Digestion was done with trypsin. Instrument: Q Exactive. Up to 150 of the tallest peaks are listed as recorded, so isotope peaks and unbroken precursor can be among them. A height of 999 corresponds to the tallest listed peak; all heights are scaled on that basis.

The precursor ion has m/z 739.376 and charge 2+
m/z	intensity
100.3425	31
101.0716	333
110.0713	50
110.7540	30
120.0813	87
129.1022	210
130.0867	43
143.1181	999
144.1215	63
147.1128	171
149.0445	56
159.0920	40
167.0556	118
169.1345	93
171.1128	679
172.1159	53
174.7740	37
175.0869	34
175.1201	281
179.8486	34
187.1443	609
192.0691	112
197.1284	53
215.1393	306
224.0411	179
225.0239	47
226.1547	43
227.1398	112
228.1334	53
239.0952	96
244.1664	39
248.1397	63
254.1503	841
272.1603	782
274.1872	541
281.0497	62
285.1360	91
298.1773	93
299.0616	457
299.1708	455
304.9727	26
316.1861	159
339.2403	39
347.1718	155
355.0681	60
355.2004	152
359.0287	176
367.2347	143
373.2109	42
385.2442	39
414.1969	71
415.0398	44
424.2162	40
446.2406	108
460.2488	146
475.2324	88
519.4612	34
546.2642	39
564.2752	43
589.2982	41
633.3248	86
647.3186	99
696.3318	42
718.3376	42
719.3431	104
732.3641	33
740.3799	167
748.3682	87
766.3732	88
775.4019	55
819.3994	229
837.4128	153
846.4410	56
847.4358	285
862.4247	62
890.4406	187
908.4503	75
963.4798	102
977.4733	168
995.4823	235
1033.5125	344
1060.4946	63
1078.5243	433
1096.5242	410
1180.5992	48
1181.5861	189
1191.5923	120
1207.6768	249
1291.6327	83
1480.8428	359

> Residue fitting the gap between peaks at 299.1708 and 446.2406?
Difference 147.0698, in line with phenylalanine (F) (residue mass 147.0684).

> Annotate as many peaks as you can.
a2 (143.1181), b2 (171.1128), b3 (299.1708), immonium Q (101.0716), y1 (175.1201), y4 (460.2488), b4 (446.2406), immonium F (120.0813), a2 iso1 (144.1215), y7 (846.4410), b2 iso1 (172.1159), y6 (718.3376), y5 (589.2982), immonium W (159.0920)

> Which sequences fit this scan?
AVQFWKEEGLDR, probability 0.99

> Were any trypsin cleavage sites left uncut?
The chain stayed uncut after K6, which makes 1.